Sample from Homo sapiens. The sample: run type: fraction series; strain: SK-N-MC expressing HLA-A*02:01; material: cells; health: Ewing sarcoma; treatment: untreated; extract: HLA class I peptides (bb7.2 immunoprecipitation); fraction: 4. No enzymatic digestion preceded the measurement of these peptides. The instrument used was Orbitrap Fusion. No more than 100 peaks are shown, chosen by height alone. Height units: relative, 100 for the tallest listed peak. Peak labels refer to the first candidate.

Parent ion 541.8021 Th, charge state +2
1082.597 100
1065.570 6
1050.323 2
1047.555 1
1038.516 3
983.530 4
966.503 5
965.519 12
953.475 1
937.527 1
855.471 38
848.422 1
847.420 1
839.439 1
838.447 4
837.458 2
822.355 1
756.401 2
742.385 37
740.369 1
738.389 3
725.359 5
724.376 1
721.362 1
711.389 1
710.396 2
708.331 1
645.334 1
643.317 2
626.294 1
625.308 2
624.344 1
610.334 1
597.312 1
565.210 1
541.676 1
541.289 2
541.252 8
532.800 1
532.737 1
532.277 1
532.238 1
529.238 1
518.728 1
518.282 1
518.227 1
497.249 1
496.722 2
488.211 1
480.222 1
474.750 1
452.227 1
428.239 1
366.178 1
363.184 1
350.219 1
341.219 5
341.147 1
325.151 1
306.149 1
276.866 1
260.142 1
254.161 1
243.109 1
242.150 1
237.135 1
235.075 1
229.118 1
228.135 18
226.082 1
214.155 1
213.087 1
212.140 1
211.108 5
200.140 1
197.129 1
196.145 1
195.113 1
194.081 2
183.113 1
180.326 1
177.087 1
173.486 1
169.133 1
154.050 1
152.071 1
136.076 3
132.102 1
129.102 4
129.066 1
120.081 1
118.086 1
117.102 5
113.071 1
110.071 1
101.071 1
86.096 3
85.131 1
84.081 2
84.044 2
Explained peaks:
y1	118.086
y5	645.334
y6	742.385
y7	855.471
y7 2+	428.239
y8	983.530
b2	228.135
b3	341.219
b7	837.458
b8	965.519
y2-NH3	229.118
y6-H2O	724.376
y6-NH3	725.359
y6-NH3 2+	363.184
y7-NH3	838.447
y8-NH3	966.503
b2-NH3	211.108
b8-NH3 2+	474.750
a2	200.140
a8	937.527
precursor-H2O 2+	532.800
precursor	1082.597
int. QL-CO	214.155
int. QL	242.150
int. NQ	243.109
int. PR	254.161
int. PREN	497.249
int. PRENQ	625.308
imm E-H2O	84.044
imm L/I	86.096
imm Q	101.071
Best candidate: VQLPRENQV
Chance of being right: 99%
Mods: none; Molecular formula: C46H79N15O15; Precursor mass error: +1.5 ppm; Intensity explained: 75%; From protein: G-patch domain and KOW motifs-containing protein (GPKOW, Q92917); Protein's organism: Homo sapiens; Precursor neutral mass: 1081.590 Da; Residues whose order the peaks leave open: R5-N7